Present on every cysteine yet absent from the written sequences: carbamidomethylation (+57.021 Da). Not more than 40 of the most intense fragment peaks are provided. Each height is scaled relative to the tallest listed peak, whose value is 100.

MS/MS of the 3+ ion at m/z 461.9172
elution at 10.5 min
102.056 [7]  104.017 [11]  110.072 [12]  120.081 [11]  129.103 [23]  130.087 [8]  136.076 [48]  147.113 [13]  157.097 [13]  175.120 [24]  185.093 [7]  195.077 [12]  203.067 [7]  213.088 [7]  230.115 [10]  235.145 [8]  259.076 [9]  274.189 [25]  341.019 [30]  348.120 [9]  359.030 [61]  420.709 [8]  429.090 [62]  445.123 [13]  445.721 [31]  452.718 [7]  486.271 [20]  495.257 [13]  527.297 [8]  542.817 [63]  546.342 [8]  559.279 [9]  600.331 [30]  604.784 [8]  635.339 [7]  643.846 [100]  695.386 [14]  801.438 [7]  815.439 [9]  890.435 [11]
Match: PSDLRPGDVSGKR
Est. probability: 99%
Mods: none; Elemental formula: C57H98N20O20; Error: +2.3 ppm; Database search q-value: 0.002; Species: Mus musculus; Stretches of unproven order: P6-D8, V9-K12
Peak labels: 157.097 [a2] | 175.120 [y1] | 185.093 [b2] | 486.271 [y9++] | 542.817 [y10++] | 546.342 [y5] | 600.331 [y11++] | 635.339 [y12-NH3++] | 643.846 [y12++] | 815.439 [y8]

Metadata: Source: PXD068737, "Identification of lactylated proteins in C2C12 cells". This one is from Mus musculus. Sample details: strain: C2C12; material: cells; treatment: lactate; dose: 50 mM; extract: anti-lactyl-lysine immunoprecipitation. enzyme=trypsin. Fragmentation by HCD; spectra measured on Orbitrap Exploris 480.